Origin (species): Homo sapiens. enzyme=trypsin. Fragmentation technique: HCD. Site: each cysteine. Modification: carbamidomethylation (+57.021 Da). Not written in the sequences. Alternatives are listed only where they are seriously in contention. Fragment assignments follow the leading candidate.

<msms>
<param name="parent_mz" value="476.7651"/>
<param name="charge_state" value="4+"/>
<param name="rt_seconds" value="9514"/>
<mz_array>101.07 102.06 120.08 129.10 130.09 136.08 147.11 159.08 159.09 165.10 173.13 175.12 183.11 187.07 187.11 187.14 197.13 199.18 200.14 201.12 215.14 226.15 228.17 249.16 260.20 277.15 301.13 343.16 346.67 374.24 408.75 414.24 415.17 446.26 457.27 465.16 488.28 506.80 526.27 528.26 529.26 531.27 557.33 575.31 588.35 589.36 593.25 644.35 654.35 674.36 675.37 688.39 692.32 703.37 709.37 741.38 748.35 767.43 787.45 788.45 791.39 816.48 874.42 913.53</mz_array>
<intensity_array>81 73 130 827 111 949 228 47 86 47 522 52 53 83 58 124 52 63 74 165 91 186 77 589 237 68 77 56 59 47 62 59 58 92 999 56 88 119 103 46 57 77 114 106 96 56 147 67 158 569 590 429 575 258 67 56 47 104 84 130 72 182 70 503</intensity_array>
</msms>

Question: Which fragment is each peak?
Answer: 102.06 = immonium E, 129.10 = y1-18, 130.09 = y1-17, 136.08 = immonium Y, 147.11 = y1, 159.08 = internal GE-28, 173.13 = internal VT-28, 183.11 = internal VT-18, 187.07 = internal GE, 197.13 = internal VP, 201.12 = internal VT, 226.15 = internal PK, 228.17 = b2, 260.20 = y2, 346.67 = b6^2, 408.75 = y7^2, 414.24 = b4, 446.26 = y4, 457.27 = y8^2, 465.16 = internal GEYD, 506.80 = y9^2, 557.33 = y10^2, 654.35 = internal PKLEGE, 688.39 = y6, 692.32 = b6, 791.39 = b7, 816.48 = y7, 874.42 = b8-18, 913.53 = y8

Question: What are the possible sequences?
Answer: VKGEYDVTVPKLEGELK (secure)

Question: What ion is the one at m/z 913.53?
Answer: Peak at m/z 913.53, assigned y8: the last 8 residues (PKLEGELK), charge 1+.

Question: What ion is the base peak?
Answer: Ion: y8^2. m/z: 457.27. Corresponds to the last 8 residues (PKLEGELK), charge 2+.

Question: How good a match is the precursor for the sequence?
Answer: The m/z calculates to 476.7648, so the error is +0.6 ppm.